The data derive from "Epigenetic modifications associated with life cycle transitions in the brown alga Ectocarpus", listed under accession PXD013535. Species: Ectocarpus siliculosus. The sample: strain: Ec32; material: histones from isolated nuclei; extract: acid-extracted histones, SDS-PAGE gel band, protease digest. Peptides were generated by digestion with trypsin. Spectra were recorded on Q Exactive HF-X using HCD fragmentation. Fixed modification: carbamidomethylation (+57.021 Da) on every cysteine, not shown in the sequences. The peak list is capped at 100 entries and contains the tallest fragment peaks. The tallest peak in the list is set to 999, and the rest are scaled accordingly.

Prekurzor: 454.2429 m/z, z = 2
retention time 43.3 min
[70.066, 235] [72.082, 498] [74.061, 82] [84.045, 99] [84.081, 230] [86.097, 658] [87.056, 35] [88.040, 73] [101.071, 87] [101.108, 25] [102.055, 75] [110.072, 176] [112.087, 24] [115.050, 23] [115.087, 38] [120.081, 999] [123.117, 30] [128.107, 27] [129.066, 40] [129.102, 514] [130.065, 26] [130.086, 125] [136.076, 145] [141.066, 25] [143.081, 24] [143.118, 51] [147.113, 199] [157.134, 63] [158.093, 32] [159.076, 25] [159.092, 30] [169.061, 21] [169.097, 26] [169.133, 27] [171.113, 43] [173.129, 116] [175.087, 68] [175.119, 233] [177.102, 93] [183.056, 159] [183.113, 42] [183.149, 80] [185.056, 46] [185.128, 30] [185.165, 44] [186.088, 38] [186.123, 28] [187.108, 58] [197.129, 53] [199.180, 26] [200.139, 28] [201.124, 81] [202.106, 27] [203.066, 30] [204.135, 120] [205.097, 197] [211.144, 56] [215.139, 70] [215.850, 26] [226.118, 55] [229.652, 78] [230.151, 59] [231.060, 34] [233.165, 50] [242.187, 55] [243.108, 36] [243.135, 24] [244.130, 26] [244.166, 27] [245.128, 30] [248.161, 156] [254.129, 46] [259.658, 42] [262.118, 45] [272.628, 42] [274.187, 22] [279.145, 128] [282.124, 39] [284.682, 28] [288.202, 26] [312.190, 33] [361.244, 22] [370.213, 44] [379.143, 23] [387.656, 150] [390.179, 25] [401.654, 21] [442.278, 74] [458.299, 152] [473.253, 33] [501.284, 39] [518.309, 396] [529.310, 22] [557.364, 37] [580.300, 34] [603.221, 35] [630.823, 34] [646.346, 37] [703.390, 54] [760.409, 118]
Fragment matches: 175.119 -> y1, 274.187 -> y2, 518.309 -> y4, 259.658 -> y4++, 703.390 -> y6, 760.409 -> y7, 205.097 -> b2, 262.118 -> b3, 390.179 -> b4, 158.093 -> y1-NH3, 501.284 -> y4-NH3, 177.102 -> a2, 243.108 -> int. GGQ, 70.066 -> P immonium, 72.082 -> V immonium, 84.045 -> Q-NH3 immonium, 101.071 -> Q immonium, 112.087 -> R-NH3 immonium, 120.081 -> F immonium
Possible identities:
#1 FGGQPFVR (high, 99%)
Mods: none
Monoisotopic mass: 906.4712 Da
Precursor mass error: +0.1 ppm
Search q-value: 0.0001
Observed mass: 906.471 Da